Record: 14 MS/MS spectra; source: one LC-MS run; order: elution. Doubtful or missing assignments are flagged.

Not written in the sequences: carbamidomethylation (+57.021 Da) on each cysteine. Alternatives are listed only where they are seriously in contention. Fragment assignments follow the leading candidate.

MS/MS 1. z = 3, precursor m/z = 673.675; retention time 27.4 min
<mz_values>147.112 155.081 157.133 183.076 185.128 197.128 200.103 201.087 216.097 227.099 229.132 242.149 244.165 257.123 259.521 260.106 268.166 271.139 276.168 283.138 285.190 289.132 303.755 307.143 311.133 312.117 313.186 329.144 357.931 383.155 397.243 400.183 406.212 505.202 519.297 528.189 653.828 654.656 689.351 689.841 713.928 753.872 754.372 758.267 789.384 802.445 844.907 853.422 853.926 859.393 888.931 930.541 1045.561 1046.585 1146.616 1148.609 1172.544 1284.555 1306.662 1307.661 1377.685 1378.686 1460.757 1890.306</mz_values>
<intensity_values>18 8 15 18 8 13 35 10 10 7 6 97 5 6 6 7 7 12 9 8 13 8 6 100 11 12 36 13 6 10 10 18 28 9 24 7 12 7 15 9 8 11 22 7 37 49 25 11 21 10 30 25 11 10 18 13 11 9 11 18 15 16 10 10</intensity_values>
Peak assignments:
- 147.112: y1
- 157.133: AL-CO internal
- 183.076: AE-H2O internal
- 185.128: AL internal
- 200.103: AQ internal
- 201.087: AE internal
- 242.149: b3
- 260.106: VC internal
- 271.139: AQA internal
- 285.190: a4
- 289.132: y2-H2O
- 307.143: y2
- 311.133: QAE-H2O internal
- 313.186: b4
- 329.144: QAE internal
- 397.243: PSVL internal
- 400.183: AQAE internal
- 406.212: y3
- 519.297: y4
- 653.828: y11++
- 689.351: y12++
- 753.872: y13++
- 754.372: y13++ iso1
- 789.384: y14++
- 802.445: y7
- 844.907: y15-NH3++
- 853.422: y15++
- 853.926: y15++ iso1
- 888.931: y16++
- 930.541: y8
- 1045.561: y9
- 1146.616: y10
- 1306.662: y11
- 1307.661: y11 iso1
- 1377.685: y12
- 1378.686: y12 iso1
Likeliest peptide: GALAQAEACTDKPSVLVCK with an M+1 precursor
Probability correct: 99%

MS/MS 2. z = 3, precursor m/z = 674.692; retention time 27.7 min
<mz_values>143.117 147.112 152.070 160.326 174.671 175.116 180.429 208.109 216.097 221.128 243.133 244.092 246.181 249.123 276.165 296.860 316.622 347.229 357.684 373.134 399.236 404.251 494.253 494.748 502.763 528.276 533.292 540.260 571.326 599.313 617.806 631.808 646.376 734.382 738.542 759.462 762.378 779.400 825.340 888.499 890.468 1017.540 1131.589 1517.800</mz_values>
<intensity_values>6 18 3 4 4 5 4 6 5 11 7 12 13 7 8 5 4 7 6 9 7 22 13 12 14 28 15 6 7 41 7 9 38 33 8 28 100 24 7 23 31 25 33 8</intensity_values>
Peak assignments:
- 147.112: y1
- 216.097: NE-CO internal
- 243.133: LE internal
- 244.092: NE internal
- 246.181: y2
- 347.229: y3
- 373.134: NEE internal
- 399.236: b3
- 404.251: y4
- 494.253: b8-NH3++
- 502.763: b8++
- 528.276: b4
- 533.292: y5
- 599.313: b5
- 631.808: b10++
- 646.376: y6
- 734.382: a6
- 759.462: y7
- 762.378: b6
- 888.499: y8
- 890.468: b7
- 1017.540: y9
- 1131.589: y10
Likeliest peptide: RLEEAYKNEEILEGTVK with an M+1 precursor
Probability correct: 99%

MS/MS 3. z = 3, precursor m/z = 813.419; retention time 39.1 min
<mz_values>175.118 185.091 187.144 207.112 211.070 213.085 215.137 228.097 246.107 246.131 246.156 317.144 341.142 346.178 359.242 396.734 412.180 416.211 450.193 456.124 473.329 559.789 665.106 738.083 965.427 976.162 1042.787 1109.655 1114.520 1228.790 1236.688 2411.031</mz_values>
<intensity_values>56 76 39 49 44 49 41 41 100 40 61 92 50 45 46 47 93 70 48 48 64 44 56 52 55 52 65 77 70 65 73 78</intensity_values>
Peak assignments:
- 175.118: y1
- 228.097: b3-H2O
- 246.107: b3
- 246.156: y2
- 317.144: b4
- 359.242: y3
- 416.211: b5
- 1109.655: y10
Likeliest peptide: STGAVSFYGPNGTSTASQHLLIAR with an M+3 precursor
Probability correct: 85%
Alternatives: STGAVSFYGPN[Deamidated]GTSTASQHLLIAR with an M+2 precursor (confidence 5%)

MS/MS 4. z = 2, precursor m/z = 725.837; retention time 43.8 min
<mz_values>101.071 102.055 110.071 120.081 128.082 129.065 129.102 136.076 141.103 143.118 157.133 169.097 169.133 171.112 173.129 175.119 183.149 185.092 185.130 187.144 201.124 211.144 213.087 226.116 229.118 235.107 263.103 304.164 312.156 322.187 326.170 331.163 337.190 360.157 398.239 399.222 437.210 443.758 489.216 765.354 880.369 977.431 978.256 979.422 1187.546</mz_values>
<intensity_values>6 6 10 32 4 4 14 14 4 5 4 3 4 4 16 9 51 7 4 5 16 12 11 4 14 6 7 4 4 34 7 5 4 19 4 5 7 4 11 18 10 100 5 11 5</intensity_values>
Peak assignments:
- 120.081: imm(F)
- 175.119: y1
- 183.149: PL-CO internal
- 185.092: DP-CO internal
- 211.144: PL internal
- 213.087: DP internal
- 235.107: a2
- 263.103: b2
- 312.156: PDV internal
- 322.187: y2
- 326.170: DPL internal
- 360.157: b3
- 437.210: y3
- 489.216: y8++
- 765.354: y6
- 880.369: y7
- 977.431: y8
- 1187.546: y10
Likeliest peptide: FDPLPDVNDDFR with an M+1 precursor
Probability correct: 99%

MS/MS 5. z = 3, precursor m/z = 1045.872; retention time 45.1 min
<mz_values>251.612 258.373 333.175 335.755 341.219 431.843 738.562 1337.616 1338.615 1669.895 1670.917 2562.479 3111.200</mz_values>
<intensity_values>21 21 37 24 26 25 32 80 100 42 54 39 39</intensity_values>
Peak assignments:
- 333.175: y3
- 341.219: b3
- 1337.616: y12
- 1338.615: y12 iso1
- 1669.895: b14
Likeliest peptide: ILNVYDRPLLNNMIKPCTGYTPEVGEK with an M+1 precursor
Probability correct: 50%

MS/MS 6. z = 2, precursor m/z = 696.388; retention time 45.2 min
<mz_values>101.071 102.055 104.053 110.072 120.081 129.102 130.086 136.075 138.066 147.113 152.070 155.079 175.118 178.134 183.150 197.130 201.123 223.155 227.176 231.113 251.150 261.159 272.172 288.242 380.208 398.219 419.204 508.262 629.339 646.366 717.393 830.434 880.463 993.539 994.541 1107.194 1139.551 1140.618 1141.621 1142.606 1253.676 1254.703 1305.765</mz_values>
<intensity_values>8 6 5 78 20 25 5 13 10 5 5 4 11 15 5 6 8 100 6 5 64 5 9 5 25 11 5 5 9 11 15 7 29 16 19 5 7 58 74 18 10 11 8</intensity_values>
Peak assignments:
- 110.072: imm(H)
- 120.081: imm(F)
- 136.075: imm(Y)
- 175.118: y1
- 223.155: a2
- 251.150: b2
- 261.159: IF internal
- 380.208: b3-H2O
- 398.219: b3
- 419.204: y3-NH3
- 629.339: y5-NH3
- 646.366: y5
- 717.393: y6
- 880.463: y7
- 993.539: y8
- 994.541: y8 iso1
- 1140.618: y9
- 1141.621: y9 iso1
Likeliest peptide: HIFIYAPLNFR with an M+1 precursor
Probability correct: 99%

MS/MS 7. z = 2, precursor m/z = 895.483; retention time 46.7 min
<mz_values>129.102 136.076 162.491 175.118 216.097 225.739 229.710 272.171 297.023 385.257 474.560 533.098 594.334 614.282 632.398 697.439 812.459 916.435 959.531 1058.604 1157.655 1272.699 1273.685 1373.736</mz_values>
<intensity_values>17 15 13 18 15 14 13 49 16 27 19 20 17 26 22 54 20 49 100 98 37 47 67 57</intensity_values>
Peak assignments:
- 175.118: y1
- 216.097: NT internal
- 272.171: y2
- 385.257: y3
- 614.282: b6-H2O
- 697.439: y6
- 812.459: y7
- 959.531: y8
- 1058.604: y9
- 1157.655: y10
- 1272.699: y11
- 1373.736: y12
Likeliest peptide: LSNTTDVVFDNVVIPR with an M+1 precursor
Probability correct: 99%

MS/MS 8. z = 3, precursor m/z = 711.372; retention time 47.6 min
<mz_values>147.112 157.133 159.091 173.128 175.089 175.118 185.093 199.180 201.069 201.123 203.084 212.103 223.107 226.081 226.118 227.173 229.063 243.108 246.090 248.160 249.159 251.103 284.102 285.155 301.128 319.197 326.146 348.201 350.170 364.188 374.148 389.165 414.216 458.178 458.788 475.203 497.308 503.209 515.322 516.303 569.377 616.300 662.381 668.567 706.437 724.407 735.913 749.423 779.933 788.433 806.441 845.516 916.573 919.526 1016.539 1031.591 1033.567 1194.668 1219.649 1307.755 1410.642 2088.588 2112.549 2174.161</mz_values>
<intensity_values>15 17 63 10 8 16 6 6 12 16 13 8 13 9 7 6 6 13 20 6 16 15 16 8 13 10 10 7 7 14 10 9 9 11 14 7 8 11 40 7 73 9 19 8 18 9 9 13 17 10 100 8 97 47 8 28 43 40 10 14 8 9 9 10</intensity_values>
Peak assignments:
- 175.118: y1
- 229.063: b2-NH3
- 246.090: b2
- 348.201: PLH internal
- 350.170: VSY internal
- 364.188: SYL internal
- 374.148: b3
- 458.178: b4-NH3
- 458.788: y8++
- 475.203: b4
- 516.303: y9++
- 569.377: y5
- 706.437: y6
- 735.913: y12++
- 916.573: y8
- 1031.591: y9
- 1194.668: y10
- 1307.755: y11
Likeliest peptide: MNQTVSYLYDPLHPAILR with an M+1 precursor
Probability correct: 99%

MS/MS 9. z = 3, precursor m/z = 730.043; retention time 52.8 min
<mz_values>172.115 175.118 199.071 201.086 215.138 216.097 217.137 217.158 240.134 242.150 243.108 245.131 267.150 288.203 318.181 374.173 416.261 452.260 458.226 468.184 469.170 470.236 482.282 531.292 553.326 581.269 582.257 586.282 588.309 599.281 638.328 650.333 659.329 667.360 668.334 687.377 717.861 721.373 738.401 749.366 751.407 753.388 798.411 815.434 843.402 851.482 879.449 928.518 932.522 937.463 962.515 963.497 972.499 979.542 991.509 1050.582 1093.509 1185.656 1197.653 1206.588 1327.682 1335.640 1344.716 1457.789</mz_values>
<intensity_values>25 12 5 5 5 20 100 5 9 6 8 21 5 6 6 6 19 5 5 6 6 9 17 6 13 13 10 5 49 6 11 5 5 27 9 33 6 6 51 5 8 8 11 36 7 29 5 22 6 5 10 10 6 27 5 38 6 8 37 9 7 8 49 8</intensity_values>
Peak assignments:
- 175.118: y1
- 217.137: a2
- 242.150: QL internal
- 243.108: QN internal
- 245.131: b2
- 288.203: y2
- 374.173: b3
- 482.282: y4
- 553.326: y5
- 650.333: y6-NH3
- 667.360: y6
- 721.373: y7-NH3
- 738.401: y7
- 843.402: b8
- 851.482: y8
- 962.515: y9-NH3
- 979.542: y9
- 1050.582: y10
- 1197.653: y11
- 1327.682: y12-NH3
- 1344.716: y12
- 1457.789: y13
Likeliest peptide: MIEGGQNIFFAQLANAGHIR with an M+1 precursor
Probability correct: 98%

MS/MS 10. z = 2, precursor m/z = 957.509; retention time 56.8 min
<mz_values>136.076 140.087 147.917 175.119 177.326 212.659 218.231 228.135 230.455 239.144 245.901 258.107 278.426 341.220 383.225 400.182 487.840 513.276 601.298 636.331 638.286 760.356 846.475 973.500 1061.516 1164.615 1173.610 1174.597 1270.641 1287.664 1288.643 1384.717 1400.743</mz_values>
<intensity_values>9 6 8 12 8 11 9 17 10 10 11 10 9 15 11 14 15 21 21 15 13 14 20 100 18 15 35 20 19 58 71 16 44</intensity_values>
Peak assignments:
- 175.119: y1
- 228.135: LN internal
- 341.220: LNL internal
- 400.182: b4
- 513.276: b5
- 973.500: y9
- 1173.610: y11
- 1270.641: y12-NH3
- 1287.664: y12
- 1400.743: y13
Likeliest peptide: GDLNLINSLPEALASTER with an M+1 precursor
Probability correct: 90%

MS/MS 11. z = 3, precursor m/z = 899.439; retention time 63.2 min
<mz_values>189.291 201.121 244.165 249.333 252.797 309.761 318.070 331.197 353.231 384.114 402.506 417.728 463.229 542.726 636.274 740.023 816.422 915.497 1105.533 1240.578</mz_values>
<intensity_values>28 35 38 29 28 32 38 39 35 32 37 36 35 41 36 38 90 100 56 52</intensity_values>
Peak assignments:
- 244.165: y2
- 331.197: y3
- 816.422: y7
- 915.497: y8
Likeliest peptide: KVPDDISVCGFNNFWVAEWVSPK with an M+2 precursor
Probability correct: 40%
Alternatives: KVPDDISVCGFNN[Deamidated]FWVAEWVSPK with an M+1 precursor (confidence 10%); KVPDDISVCGFN[Deamidated]NFWVAEWVSPK with an M+1 precursor (confidence 10%)

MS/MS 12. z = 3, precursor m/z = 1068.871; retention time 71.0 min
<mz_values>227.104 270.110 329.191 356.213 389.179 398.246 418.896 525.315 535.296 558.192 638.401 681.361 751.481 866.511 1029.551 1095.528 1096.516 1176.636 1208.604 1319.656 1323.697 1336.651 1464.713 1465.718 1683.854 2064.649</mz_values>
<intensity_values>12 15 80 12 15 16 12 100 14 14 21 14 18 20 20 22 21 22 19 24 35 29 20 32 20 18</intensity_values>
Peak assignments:
- 270.110: GPD internal
- 329.191: y3
- 398.246: b5
- 525.315: y5
- 535.296: b6
- 638.401: y6
- 751.481: y7
- 866.511: y8
- 1095.528: b11
- 1176.636: y10
- 1208.604: b12
- 1319.656: b14-NH3
- 1323.697: y11
- 1336.651: b14
- 1464.713: b15
- 1465.718: y27-H2O++
Likeliest peptide: AAIAAHPDAYNLGAQGPDFFFYDLLPVPGR with an M+1 precursor
Probability correct: 90%

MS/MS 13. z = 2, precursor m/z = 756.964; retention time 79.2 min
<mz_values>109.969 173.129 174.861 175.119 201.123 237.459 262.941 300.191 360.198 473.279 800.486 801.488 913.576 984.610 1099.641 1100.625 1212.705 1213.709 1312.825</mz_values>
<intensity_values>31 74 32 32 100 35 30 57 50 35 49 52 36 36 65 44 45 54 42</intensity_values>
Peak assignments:
- 173.129: a2
- 175.119: y1
- 201.123: b2
- 300.191: b3
- 360.198: y3
- 473.279: y4
- 800.486: y7
- 801.488: y7 iso1
- 913.576: y8
- 984.610: y9
- 1099.641: y10
- 1212.705: y11
- 1213.709: y11 iso1
Likeliest peptide: SIVIDALTLILGQR with an M+1 precursor
Probability correct: 99%

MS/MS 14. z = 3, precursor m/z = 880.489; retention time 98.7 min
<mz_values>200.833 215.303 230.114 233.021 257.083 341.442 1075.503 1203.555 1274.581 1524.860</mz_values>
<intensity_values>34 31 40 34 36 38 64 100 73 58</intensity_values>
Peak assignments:
- 230.114: b3
- 1075.503: y9
- 1203.555: y11
- 1274.581: y12
Likeliest peptide: TGALLTAAVLIGAVLAGASEDEQQALR with an M+1 precursor
Probability correct: 60%

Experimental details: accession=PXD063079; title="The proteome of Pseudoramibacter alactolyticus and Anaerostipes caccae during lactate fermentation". Species in the dataset: Anaerostipes caccae and Pseudoramibacter alactolyticus. Conditions of this sample: material: cells; time: mid-exponential phase. Digest: trypsin. Acquisition: HCD on Q Exactive.